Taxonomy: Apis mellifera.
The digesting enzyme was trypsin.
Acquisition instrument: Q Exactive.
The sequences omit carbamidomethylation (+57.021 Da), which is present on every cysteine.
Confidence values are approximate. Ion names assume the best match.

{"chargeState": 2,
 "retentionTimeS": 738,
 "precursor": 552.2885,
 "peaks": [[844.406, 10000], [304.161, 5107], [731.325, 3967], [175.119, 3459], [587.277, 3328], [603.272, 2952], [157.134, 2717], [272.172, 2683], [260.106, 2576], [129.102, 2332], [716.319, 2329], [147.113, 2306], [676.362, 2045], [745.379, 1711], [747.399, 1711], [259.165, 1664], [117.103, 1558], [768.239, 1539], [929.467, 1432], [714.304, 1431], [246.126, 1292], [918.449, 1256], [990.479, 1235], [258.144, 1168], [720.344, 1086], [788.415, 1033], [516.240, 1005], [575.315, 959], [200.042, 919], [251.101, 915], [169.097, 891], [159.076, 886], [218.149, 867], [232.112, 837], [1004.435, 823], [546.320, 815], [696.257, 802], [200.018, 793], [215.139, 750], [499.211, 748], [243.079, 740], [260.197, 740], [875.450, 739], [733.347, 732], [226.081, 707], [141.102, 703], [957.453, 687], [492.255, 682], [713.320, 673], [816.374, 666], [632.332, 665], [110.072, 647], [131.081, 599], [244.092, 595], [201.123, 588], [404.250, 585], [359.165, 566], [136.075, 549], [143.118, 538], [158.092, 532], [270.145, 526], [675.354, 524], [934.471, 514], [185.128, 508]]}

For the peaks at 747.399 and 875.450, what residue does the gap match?
That is a gap of 128.051, so it matches glutamine (Q) (residue mass 128.059).

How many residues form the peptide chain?
Residue count: 10.

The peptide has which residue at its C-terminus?
Arginine, R.

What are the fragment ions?
- 304.16: y2+
- 175.12: y1+
- 676.36: y6+
- 747.40: y7+
- 990.48: y9+
- 575.32: y5+
- 875.45: y8+
- 201.12: a2+
- 158.09: y1-NH3+

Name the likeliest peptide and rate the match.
{"IDQATGLTER": 0.99}

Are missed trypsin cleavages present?
Missed sites: 0.

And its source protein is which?
Globin 1 (Glob1, Q14SN0), residues 18 to 27.

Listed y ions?
y1, y2, y5, y6, y7, y8 and y9.

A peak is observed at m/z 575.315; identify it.
That peak, m/z 575.315, is y5+: the last 5 residues (GLTER), charge 1+.